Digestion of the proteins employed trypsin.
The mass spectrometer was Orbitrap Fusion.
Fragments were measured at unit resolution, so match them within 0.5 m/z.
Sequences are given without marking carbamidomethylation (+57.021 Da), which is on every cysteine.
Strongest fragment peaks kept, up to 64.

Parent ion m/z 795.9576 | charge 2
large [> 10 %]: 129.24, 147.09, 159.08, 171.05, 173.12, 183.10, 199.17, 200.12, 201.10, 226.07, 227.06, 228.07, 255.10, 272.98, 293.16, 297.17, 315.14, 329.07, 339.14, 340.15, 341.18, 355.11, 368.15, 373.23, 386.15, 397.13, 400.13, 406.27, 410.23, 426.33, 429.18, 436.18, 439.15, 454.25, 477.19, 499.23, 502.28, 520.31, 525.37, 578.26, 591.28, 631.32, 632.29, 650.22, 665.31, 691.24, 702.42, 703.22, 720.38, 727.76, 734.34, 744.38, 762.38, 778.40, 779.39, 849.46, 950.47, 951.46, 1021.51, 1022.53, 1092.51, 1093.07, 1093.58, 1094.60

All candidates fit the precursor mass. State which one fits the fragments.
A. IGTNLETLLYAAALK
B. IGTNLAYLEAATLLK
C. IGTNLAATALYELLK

The answer is IGTNLAATALYELLK, option C. b and y ions matched to peaks: 5 for A, 7 for B and 12 for C.

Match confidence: 99%
Interpreted peaks: 147.09 y1 | 171.05 b2 | 368.15 b4-H2O | 373.23 y3 | 386.15 b4 | 499.23 b5 | 502.28 y4 | 665.31 y5 | 778.40 y6 | 779.39 y6 iso1 | 849.46 y7 | 950.47 y8 | 951.46 y8 iso1 | 1021.51 y9 | 1022.53 y9 iso1 | 1092.51 y10